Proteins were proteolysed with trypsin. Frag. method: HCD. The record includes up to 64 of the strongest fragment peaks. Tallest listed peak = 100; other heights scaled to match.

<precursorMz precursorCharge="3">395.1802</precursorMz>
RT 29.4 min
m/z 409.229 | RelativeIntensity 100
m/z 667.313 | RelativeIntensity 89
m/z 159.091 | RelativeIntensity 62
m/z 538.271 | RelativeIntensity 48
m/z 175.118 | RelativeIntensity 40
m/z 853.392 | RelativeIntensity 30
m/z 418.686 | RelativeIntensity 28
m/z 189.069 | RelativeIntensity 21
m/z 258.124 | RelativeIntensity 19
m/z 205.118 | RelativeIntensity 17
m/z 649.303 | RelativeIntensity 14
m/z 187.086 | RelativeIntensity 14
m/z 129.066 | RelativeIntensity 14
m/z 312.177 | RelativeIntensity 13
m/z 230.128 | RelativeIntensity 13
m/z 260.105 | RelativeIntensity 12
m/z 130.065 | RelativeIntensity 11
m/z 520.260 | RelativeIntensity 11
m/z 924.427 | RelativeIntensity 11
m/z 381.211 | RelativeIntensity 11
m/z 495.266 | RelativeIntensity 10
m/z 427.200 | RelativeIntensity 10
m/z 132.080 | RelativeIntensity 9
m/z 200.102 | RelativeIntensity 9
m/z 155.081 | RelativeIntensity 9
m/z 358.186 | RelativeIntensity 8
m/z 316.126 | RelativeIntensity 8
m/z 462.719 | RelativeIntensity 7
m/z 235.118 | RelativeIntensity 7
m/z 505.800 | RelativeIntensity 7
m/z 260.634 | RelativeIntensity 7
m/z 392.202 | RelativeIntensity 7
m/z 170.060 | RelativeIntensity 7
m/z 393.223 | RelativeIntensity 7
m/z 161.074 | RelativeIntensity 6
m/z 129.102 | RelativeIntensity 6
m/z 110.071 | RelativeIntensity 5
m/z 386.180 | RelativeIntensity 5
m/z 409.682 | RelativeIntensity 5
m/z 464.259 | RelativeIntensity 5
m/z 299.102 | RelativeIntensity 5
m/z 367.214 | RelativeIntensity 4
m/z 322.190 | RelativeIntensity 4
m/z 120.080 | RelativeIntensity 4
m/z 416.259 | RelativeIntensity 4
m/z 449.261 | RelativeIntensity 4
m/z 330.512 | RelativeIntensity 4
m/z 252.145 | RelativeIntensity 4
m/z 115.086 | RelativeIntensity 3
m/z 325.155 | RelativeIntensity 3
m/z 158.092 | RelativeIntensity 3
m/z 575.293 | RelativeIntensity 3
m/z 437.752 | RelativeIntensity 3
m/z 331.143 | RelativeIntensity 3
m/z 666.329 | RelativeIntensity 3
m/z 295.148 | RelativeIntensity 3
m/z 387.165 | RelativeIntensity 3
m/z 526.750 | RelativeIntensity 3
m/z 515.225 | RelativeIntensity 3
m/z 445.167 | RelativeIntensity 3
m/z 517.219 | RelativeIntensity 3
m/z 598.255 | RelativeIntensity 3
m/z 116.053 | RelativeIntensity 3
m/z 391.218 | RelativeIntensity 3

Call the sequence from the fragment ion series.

A neutral mass of 1182.519 Da follows from the precursor at m/z 395.1802 with charge 3+.

y series, read from the C-terminus, beginning at water plus a proton (19.018):
y1 175.118: +156.100 = R
y2 312.177: +137.059 = H
y3 409.229: +97.052 = P
y4 538.271: +129.042 = E
y5 667.313: +129.042 = a mass that would fit E
y6 853.392: +186.079 = W
y7 924.427: +71.035 = A
End of the y ladder to MH+: 259.10 = maybe C(+57.02) + V, or M + Q; order not shown

The b series is read from the N-terminus and starts from a proton (1.007):
b2 189.069: +188.062 = maybe G + M, or S + T; order not shown
b3 260.105: +71.036 = A
b4 331.143: +71.038 = A
b5 517.219: +186.076 = W

Reading, N- to C-terminus: [188.062 Da]AAW[129.042 Da]EPHR (unresolved stretches are given as masses).

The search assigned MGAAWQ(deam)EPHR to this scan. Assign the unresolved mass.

The gap of 188.062 is MG, calculated 188.062.
The gap of 129.042 is Q(deam), calculated 129.043.
Whole peptide: calculated 1182.524 Da, measured 1182.519.

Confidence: 99%
Labelled peaks: y3 409.229, y5 667.313, W immonium 159.091, y4 538.271, y1 175.118, y6 853.392, y6-NH3²⁺ 418.686, b2 189.069, internal AW 258.124, y3²⁺ 205.118, y5-H2O 649.303, internal GA 129.066, y2 312.177, internal AW-CO 230.128, b3 260.105, y4-H2O 520.260, y7 924.427, y6²⁺ 427.200, internal GAA 200.102, internal WQ(deam) 316.126, y7²⁺ 462.719, internal PH 235.118, y4-H2O²⁺ 260.634, y3-NH3 392.202, a2 161.074, H immonium 110.071, internal GAAW 386.180, y5-H2O²⁺ 325.155, y1-NH3 158.092, b4 331.143, y2-NH3 295.148, internal AWQ(deam) 387.165, y9²⁺ 526.750, internal WQ(deam)E 445.167, b5 517.219, y3-H2O 391.218